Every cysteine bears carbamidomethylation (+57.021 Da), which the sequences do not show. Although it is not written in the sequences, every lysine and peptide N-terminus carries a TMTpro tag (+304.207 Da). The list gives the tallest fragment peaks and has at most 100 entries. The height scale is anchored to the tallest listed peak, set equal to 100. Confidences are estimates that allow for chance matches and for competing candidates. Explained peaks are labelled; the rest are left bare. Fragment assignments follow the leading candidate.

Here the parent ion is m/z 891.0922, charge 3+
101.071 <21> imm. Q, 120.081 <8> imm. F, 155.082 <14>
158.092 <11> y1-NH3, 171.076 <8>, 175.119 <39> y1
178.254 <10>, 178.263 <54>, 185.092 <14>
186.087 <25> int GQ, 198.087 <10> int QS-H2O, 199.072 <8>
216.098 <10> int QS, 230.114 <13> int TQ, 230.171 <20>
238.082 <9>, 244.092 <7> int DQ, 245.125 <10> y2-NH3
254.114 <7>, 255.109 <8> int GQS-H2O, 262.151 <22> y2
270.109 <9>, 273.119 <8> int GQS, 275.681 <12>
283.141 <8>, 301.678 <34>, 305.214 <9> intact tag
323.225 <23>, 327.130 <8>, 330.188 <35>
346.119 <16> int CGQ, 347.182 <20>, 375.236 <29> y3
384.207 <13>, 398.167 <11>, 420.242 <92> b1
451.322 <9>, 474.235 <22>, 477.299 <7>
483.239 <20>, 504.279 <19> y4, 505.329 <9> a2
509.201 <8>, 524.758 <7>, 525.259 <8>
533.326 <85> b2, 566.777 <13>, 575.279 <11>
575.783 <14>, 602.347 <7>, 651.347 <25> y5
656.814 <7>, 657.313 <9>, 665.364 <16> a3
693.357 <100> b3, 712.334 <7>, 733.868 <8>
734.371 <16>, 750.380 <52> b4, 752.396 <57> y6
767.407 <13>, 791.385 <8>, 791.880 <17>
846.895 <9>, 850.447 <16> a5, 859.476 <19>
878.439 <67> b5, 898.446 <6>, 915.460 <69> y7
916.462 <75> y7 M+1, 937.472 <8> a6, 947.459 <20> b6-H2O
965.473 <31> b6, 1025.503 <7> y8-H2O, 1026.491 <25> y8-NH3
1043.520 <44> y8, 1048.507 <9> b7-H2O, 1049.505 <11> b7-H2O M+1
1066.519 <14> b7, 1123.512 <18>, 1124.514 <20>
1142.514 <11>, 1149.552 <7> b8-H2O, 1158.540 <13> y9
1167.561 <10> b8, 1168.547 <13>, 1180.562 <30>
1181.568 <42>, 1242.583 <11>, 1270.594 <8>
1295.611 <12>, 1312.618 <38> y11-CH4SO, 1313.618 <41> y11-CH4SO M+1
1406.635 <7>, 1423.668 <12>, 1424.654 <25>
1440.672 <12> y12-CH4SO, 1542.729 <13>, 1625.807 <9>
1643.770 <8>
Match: DLCGQSTTQAM[+15.9949]DQYTFELSR
P(correct): 0.90
Modified residues: oxidation on M11 | Molecular formula: C105[13C]7H176N28[15N]2O41S2 | Intensity explained: 60% | Cleavages seen: 17 of 19 | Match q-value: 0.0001 | Protein: Vitamin D-binding protein (Gc, P21614) | Residues: 333-352 | Organism: Mus musculus | Measured neutral mass: 2670.255 Da | Stretches of unproven order: Q9-M11

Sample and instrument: Species sampled: Mus musculus. Proteins were cut into peptides with trypsin. Fragment spectra were generated by HCD and measured on Orbitrap Fusion Lumos.